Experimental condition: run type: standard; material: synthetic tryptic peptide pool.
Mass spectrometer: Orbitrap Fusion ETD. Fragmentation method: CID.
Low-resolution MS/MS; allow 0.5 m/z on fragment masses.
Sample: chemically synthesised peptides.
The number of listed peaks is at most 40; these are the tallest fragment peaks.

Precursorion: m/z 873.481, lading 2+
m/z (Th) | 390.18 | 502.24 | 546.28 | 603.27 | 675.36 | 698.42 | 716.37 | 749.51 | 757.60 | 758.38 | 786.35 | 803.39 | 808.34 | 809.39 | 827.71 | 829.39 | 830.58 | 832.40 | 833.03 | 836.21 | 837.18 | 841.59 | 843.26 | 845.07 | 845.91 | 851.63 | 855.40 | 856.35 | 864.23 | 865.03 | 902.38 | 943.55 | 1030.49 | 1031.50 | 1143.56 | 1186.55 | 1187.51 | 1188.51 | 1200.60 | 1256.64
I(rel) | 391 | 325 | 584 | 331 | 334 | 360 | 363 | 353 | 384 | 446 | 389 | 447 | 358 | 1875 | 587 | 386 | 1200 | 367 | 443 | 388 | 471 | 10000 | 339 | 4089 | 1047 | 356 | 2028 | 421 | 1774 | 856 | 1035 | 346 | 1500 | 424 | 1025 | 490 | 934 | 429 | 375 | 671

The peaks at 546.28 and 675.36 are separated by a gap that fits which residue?
The step is 129.08; glutamate (E) has residue mass 129.04 and matches it.

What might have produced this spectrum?
M[Oxidation]TLQLIKVQEGVGEGK
ID confidence: 99%

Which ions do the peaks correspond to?
390.18	y4
546.28	y6
603.27	b5
675.36	y7
698.42	b6-18
716.37	b6
749.51	y14^2+
786.35	y8-17
803.39	y8
864.23	prec-18^2+
902.38	y9
943.55	b8
1030.49	y10
1031.50	y10 13C
1143.56	y11
1200.60	b10
1256.64	y12